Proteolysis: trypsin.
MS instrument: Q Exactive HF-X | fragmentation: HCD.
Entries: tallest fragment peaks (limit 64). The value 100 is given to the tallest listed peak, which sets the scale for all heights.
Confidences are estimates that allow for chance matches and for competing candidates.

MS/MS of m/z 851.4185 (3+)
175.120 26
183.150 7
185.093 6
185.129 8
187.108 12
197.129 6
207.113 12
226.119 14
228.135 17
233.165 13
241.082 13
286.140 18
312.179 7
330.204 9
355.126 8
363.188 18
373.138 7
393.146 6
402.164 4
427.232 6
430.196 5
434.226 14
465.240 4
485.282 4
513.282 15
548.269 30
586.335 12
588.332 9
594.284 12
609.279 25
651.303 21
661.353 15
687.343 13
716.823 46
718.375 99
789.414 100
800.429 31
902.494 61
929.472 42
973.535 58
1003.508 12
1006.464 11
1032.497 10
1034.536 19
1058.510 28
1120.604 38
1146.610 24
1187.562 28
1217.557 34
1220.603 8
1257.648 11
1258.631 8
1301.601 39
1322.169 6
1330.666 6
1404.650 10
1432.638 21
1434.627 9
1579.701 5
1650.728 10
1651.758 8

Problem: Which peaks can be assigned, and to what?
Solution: {"363.188": "y3 +SEK", "434.226": "y4 +A", "548.269": "y5 +N", "661.353": "y6 +I", "718.375": "y7 +G", "789.414": "y8 +A", "902.494": "y9 +I", "973.535": "y10 +A", "1120.604": "y11 +F", "513.282": "b4", "687.343": "b6 +SS", "800.429": "b7 +L", "929.472": "b8 +E", "465.240": "b8^2", "1058.510": "b9 +E", "1187.562": "b10 +E", "594.284": "b10^2", "1301.601": "b11 +N", "651.303": "b11^2", "1432.638": "b12 +M", "716.823": "b12^2", "1579.701": "b13 +F", "485.282": "a4", "1404.650": "a12", "185.129": "int AI", "228.135": "int IN", "355.126": "int EEN-H2O", "373.138": "int EEN", "402.164": "int NASE"}

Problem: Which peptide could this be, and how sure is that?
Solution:
1. DRIQSSLEEENMFAIAGINASEK - 99%

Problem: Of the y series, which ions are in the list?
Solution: y3, y4, y5, y6, y7, y8, y9, y10 and y11.

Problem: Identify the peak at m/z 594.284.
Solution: The identity of the m/z 594.284 peak is b10^2: the first 10 residues (DRIQSSLEEE), charge 2+.

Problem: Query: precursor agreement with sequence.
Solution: Theory gives m/z 851.4148; the error is then +4.4 ppm.

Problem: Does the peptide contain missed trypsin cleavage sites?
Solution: Yes; the enzyme missed 1, after R2.